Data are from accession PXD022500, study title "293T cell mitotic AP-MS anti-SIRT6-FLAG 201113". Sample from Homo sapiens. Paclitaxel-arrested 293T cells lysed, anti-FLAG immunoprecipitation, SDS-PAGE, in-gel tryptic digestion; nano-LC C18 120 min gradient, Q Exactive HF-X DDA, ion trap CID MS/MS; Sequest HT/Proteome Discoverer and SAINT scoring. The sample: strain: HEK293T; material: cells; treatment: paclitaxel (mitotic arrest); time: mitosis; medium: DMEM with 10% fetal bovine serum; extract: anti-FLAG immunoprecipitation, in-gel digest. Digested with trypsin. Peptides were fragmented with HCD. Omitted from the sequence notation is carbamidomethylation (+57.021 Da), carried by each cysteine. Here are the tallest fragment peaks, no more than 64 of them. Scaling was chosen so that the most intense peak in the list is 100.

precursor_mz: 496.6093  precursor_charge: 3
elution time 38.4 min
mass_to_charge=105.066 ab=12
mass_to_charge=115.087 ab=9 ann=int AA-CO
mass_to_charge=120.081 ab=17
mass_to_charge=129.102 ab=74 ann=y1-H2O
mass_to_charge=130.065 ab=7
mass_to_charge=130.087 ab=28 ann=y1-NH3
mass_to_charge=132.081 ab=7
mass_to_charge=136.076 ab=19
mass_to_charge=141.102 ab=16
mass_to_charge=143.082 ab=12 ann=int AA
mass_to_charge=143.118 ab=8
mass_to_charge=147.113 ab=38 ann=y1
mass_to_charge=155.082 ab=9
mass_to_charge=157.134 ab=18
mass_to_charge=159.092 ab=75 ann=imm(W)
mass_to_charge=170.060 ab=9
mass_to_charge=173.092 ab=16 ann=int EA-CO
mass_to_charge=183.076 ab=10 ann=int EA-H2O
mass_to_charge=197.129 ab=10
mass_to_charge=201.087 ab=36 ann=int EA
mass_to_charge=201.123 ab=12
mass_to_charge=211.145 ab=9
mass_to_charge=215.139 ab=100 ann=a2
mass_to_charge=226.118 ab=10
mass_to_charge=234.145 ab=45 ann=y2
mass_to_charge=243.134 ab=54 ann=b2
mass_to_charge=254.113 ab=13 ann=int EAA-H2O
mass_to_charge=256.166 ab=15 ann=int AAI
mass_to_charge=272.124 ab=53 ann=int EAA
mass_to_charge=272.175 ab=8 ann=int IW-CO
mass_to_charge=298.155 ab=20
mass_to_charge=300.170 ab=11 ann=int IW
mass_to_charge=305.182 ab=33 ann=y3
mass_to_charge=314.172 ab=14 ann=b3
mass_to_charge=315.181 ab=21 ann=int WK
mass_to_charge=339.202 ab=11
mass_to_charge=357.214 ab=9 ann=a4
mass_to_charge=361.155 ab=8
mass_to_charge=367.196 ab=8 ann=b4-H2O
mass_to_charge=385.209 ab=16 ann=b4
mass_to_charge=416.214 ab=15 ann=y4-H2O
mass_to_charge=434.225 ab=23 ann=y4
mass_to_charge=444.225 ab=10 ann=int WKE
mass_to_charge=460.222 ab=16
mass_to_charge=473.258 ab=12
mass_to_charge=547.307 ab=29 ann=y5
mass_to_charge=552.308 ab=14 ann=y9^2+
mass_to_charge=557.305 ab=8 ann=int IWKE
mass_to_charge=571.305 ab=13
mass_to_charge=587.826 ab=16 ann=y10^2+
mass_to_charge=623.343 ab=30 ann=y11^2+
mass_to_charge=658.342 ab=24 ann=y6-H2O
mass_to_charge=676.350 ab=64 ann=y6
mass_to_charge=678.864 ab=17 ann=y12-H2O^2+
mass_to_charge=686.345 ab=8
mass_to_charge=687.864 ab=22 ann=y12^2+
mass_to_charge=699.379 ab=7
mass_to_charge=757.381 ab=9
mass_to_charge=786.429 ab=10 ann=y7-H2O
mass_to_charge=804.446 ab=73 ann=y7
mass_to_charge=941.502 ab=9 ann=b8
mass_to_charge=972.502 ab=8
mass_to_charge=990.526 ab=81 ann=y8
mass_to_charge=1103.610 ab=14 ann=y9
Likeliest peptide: IEAAIWKEIEASK 99%
Modified residues: none
Formula: C68H110N16O21
Calculated monoisotopic mass: 1486.8031 Da
Backbone bonds with an ion: 12 of 12
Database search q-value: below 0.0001
Protein's organism: Homo sapiens
Observed mass: 1486.806 Da
Order taken from the database: none